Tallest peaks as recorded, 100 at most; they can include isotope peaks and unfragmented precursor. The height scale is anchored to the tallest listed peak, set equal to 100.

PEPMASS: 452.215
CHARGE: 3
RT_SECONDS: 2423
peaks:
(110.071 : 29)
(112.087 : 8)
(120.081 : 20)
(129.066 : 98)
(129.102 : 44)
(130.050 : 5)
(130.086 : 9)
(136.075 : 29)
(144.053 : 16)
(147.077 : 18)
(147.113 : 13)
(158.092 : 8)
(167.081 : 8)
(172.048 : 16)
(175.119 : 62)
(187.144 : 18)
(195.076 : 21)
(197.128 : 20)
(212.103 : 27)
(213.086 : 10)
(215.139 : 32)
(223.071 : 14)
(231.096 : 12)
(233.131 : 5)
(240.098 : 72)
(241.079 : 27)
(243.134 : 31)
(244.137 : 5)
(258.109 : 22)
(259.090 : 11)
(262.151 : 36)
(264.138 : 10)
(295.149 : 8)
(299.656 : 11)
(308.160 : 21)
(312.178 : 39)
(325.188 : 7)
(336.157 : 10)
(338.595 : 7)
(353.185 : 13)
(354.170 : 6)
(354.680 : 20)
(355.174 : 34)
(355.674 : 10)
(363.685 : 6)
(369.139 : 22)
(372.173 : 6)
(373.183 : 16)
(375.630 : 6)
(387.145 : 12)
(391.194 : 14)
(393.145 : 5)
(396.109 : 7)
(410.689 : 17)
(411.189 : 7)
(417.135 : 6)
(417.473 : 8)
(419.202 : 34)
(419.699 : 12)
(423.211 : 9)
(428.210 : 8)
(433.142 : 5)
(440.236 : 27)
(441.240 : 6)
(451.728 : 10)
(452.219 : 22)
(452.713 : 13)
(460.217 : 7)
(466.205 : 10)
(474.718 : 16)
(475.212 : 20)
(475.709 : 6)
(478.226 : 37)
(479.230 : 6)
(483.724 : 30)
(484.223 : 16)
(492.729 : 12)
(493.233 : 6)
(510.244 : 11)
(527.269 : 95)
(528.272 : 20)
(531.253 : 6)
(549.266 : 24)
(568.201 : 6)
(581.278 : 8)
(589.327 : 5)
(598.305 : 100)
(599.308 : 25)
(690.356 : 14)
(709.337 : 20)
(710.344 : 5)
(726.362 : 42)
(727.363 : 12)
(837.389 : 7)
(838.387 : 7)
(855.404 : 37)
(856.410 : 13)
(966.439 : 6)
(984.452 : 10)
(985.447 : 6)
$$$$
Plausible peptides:
  EQLEEQASQHR	99%
Molecular formula: C54H87N19O22; Precursor neutral mass: 1353.623 Da; Order taken from the database: E1-Q2
Annotated peaks:
110.071: immonium H
112.087: immonium R-NH3
158.092: y1-NH3
175.119: y1
215.139: int LE-CO
231.096: int EE-CO
240.098: b2-H2O
241.079: b2-NH3
243.134: int LE
244.137: int LE M+1
258.109: b2
259.090: int EE
264.138: y4^2
295.149: y2-NH3
299.656: y5^2
312.178: y2
353.185: b3-H2O
354.170: b3-NH3
354.680: y6-H2O^2
355.174: y6-NH3^2
355.674: y6-NH3^2 M+1
363.685: y6^2
419.202: y7-H2O^2
423.211: y3-NH3
428.210: y7^2
440.236: y3
441.240: y3 M+1
452.219: precursor^3
483.724: y8-H2O^2
484.223: y8-H2O^2 M+1
492.729: y8^2
493.233: y8^2 M+1
510.244: y4-NH3
527.269: y4
528.272: y4 M+1
549.266: y9^2
581.278: y5-NH3
598.305: y5
599.308: y5 M+1
709.337: y6-NH3
710.344: y6-NH3 M+1
726.362: y6
727.363: y6 M+1
837.389: y7-H2O
838.387: y7-NH3
855.404: y7
856.410: y7 M+1
966.439: y8-H2O
984.452: y8
985.447: y8 M+1

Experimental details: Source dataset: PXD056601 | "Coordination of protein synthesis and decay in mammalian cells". Sample organism: Mus musculus. The sample was digested using trypsin. Note that the data were acquired on Orbitrap Exploris 480 with HCD fragmentation.